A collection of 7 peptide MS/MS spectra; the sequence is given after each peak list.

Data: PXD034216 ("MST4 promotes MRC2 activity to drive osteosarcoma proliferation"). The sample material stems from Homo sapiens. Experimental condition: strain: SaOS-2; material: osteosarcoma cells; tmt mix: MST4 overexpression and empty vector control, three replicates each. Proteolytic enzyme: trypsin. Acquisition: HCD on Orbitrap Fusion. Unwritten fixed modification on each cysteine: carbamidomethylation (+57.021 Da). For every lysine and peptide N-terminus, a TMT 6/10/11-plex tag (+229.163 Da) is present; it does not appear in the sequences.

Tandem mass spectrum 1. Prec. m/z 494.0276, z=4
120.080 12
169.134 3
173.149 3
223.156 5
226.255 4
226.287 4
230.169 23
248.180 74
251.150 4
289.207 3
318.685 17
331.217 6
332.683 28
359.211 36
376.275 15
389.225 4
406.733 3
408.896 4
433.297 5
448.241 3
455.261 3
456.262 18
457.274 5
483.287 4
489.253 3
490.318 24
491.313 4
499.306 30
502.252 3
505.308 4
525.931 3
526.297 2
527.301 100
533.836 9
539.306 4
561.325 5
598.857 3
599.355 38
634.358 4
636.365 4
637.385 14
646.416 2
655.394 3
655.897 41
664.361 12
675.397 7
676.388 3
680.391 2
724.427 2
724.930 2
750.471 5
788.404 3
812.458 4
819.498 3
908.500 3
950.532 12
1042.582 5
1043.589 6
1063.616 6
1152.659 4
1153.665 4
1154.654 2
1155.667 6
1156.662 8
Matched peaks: [(376.275, "y1"), (634.358, "y3"), (675.397, "b4"), (812.458, "b5"), (406.733, "b5++"), (455.261, "b6++"), (539.306, "b8-H2O++"), (120.080, "F immonium"), (230.169, "whole tag")]
Candidate: NIAFHPVSFPEEK [90%]

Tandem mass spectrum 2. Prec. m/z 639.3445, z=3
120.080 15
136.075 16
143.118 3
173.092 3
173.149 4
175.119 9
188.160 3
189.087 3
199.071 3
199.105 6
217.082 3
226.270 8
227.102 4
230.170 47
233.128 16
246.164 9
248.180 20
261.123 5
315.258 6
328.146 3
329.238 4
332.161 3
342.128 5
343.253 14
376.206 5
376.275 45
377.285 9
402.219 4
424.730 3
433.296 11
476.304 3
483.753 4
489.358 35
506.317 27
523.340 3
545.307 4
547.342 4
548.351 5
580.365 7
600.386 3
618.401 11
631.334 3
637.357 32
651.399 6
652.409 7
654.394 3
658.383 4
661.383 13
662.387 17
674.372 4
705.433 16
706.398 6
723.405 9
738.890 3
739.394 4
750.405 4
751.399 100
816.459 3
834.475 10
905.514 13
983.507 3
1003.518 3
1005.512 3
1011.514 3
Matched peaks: [(376.275, "y1"), (489.358, "y2"), (618.401, "y3"), (705.433, "y4"), (834.475, "y5"), (905.514, "y6"), (343.253, "b1"), (506.317, "b2"), (637.357, "b3"), (751.399, "b4"), (1011.514, "b6"), (600.386, "y3-H2O"), (816.459, "y5-H2O"), (631.334, "y9-H2O++"), (315.258, "a1"), (723.405, "a4"), (189.087, "internal ES-CO"), (199.071, "internal ES-H2O"), (217.082, "internal ES"), (233.128, "internal PY-CO"), (261.123, "internal PY"), (332.161, "internal PYA"), (136.075, "Y immonium"), (230.170, "whole tag")]
Candidate: LYMNPYAESELK [99%]

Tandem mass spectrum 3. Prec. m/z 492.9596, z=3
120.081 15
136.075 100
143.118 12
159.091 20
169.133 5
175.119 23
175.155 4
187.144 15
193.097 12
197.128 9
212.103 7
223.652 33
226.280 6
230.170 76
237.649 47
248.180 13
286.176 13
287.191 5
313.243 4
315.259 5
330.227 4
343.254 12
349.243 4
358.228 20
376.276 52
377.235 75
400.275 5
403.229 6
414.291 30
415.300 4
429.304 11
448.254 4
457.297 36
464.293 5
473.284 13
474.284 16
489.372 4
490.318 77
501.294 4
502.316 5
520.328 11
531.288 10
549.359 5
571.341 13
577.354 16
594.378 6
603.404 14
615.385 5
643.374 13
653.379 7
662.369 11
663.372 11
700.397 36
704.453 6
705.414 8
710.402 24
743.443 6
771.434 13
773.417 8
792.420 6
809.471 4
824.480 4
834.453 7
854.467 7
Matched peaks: [(376.276, "y1"), (490.318, "y2"), (653.379, "y3"), (710.402, "y4"), (809.471, "y5"), (377.235, "b1"), (474.284, "b2"), (571.341, "b3"), (824.480, "b6"), (473.284, "y2-NH3"), (349.243, "a1"), (448.254, "internal PPPVG"), (120.081, "F immonium"), (136.075, "Y immonium"), (230.170, "whole tag")]
Candidate: FPPPVGYNK [99%]

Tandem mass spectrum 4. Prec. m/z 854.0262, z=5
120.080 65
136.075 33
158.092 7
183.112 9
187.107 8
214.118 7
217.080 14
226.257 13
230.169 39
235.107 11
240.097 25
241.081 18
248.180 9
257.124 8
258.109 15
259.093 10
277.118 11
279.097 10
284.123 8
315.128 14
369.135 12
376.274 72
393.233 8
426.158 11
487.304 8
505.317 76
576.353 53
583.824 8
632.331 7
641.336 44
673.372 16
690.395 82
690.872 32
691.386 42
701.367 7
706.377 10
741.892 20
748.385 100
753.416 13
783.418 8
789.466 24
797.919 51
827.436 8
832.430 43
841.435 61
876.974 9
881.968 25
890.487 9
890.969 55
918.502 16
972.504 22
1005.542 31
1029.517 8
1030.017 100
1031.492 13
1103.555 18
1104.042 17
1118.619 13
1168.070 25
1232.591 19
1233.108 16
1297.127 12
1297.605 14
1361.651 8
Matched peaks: [(376.274, "y1"), (505.317, "y2"), (576.353, "y3"), (690.395, "y4"), (789.466, "y5"), (918.502, "y6"), (1005.542, "y7"), (1118.619, "y8"), (393.233, "b1"), (583.824, "b6++"), (641.336, "b7++"), (690.872, "b8++"), (748.385, "b9++"), (797.919, "b10++"), (841.435, "b11++"), (890.969, "b12++"), (972.504, "b13++"), (1030.017, "b14++"), (1103.555, "b15++"), (1168.070, "b16++"), (1232.591, "b17++"), (487.304, "y2-H2O"), (673.372, "y4-NH3"), (632.331, "b7-H2O++"), (832.430, "b11-H2O++"), (881.968, "b12-H2O++"), (187.107, "internal VS"), (214.118, "internal VN"), (217.080, "internal SE"), (240.097, "internal EQ-H2O"), (241.081, "internal EE-H2O"), (257.124, "internal QQ"), (258.109, "internal EQ"), (259.093, "internal EE"), (277.118, "internal FE"), (279.097, "internal YD"), (315.128, "internal QEG"), (120.080, "F immonium"), (136.075, "Y immonium"), (230.169, "whole tag")]
Candidate: YTEEGKDVDVSVYDFEEEQQEGLLSEVNAEK [99%]

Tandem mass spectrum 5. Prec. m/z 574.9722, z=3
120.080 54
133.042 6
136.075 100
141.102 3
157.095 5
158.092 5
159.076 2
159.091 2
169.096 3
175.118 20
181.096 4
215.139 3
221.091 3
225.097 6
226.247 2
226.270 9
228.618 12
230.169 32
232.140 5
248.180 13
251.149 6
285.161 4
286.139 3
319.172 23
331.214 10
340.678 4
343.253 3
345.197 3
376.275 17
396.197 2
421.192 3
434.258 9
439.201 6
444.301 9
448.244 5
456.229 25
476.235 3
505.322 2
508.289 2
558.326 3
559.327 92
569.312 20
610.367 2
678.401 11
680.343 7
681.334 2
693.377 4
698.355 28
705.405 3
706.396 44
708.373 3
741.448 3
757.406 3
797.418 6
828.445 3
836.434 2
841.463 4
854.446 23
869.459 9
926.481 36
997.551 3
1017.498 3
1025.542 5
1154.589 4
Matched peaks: [(175.118, "y1"), (232.140, "y2"), (319.172, "y3"), (456.229, "y4"), (228.618, "y4++"), (569.312, "y5"), (285.161, "y5++"), (698.355, "y6"), (797.418, "y7"), (854.446, "y8"), (331.214, "b1"), (444.301, "b2"), (559.327, "b3"), (706.396, "b4"), (869.459, "b5"), (926.481, "b6"), (1025.542, "b7"), (1154.589, "b8"), (158.092, "y1-NH3"), (439.201, "y4-NH3"), (680.343, "y6-H2O"), (681.334, "y6-NH3"), (340.678, "y6-H2O++"), (836.434, "y8-H2O"), (678.401, "a4"), (841.463, "a5"), (997.551, "a7"), (157.095, "internal GV"), (221.091, "internal YG"), (225.097, "internal HS"), (251.149, "internal LH"), (286.139, "internal GVE"), (120.080, "F immonium"), (136.075, "Y immonium"), (230.169, "whole tag")]
Candidate: TLDFYGVELHSGR [99%]

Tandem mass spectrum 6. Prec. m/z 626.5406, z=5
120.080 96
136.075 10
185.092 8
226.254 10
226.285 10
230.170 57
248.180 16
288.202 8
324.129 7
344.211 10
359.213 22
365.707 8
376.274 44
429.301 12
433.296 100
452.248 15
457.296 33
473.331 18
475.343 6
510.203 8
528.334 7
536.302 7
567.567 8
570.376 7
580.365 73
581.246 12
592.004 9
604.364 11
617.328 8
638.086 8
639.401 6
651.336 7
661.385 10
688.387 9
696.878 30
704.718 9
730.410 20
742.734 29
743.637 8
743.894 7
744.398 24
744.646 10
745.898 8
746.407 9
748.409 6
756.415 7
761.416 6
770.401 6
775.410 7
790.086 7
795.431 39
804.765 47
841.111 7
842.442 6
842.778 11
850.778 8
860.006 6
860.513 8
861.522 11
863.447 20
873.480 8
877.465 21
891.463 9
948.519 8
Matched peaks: [(376.274, "y1"), (433.296, "y2"), (580.365, "y3"), (359.213, "y4++"), (452.248, "y6++"), (688.387, "y8++"), (745.898, "y9++"), (795.431, "y10++"), (842.442, "y17+++"), (891.463, "y18+++"), (344.211, "b2"), (457.296, "b3"), (604.364, "b4"), (661.385, "b5"), (748.409, "b6"), (863.447, "b7"), (696.878, "b10++"), (770.401, "b11++"), (877.465, "b13++"), (742.734, "b15+++"), (804.765, "b17+++"), (730.410, "b6-H2O"), (761.416, "b11-H2O++"), (429.301, "a3"), (324.129, "internal GEH"), (120.080, "F immonium"), (230.170, "whole tag"), (746.407, "y9++ isotope"), (842.778, "y17+++ isotope")]
Candidate: GGIFGSDGKDFVDKDGEHFGK [99%]

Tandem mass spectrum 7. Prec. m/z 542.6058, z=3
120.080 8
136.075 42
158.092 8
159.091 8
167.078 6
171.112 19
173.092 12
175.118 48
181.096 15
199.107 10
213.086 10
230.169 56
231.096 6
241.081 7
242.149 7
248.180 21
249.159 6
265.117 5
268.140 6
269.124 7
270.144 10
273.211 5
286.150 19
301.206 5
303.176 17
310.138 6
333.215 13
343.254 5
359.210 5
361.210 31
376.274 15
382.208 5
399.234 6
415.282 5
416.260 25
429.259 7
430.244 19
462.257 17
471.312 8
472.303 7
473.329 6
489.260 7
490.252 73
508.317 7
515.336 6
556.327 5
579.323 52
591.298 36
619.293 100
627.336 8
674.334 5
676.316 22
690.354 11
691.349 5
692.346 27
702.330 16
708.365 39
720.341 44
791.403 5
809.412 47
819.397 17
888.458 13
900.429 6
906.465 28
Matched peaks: [(175.118, "y1"), (303.176, "y2"), (416.260, "y3"), (579.323, "y4"), (708.365, "y5"), (809.412, "y6"), (906.465, "y7"), (361.210, "b1"), (490.252, "b2"), (619.293, "b3"), (720.341, "b4"), (158.092, "y1-NH3"), (286.150, "y2-NH3"), (399.234, "y3-NH3"), (690.354, "y5-H2O"), (791.403, "y6-H2O"), (888.458, "y7-H2O"), (702.330, "b4-H2O"), (900.429, "b6-H2O"), (333.215, "a1"), (462.257, "a2"), (591.298, "a3"), (692.346, "a4"), (171.112, "internal TP-CO"), (181.096, "internal TP-H2O"), (199.107, "internal TP"), (213.086, "internal ET-H2O"), (231.096, "internal ET"), (242.149, "internal LQ"), (136.075, "Y immonium"), (230.169, "whole tag")]
Candidate: MEETPTEYLQR [99%]